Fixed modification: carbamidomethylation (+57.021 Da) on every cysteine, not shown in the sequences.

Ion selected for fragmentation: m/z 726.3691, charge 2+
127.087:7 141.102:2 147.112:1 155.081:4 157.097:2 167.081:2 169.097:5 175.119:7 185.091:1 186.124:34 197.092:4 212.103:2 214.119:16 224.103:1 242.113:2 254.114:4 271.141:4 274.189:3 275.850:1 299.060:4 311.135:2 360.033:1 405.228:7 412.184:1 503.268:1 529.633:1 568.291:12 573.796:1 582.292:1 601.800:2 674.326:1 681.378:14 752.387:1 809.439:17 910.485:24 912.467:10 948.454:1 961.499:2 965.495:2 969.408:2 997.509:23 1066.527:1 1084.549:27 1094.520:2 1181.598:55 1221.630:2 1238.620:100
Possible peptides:
  NVGPSSTQLYMVR | secure
Mods: none
Chemical formula: C62H102N18O20S
Calculated monoisotopic mass: 1450.7238 Da
Explained intensity: 89%
Backbone bonds with an ion: 11 of 12
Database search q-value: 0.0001
Measured neutral mass: 1450.724 Da
Residues the ladder does not order: N1-V2
Peak annotations: int. GP-CO 127.09, int. GP 155.08, int. VG 157.10, int. PS-H2O 167.08, y1+ 175.12, int. PS 185.09, a2+ 186.12, b2-NH3+ 197.09, b2+ 214.12, int. GPS-H2O 224.10, int. GPS 242.11, b3-NH3+ 254.11, b3+ 271.14, y2+ 274.19, y3+ 405.23, y4+ 568.29, y10-H2O++ 582.29, y5+ 681.38, y6+ 809.44, y7+ 910.49, y8+ 997.51, y9-H2O+ 1066.53, y9+ 1084.55, y10+ 1181.60, y11+ 1238.62

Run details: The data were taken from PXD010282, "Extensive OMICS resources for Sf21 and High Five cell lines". The study's record names Spodoptera frugiperda and Trichoplusia ni. The enzyme used for digestion was trypsin. Note that fragments of known charge are reported as if singly charged.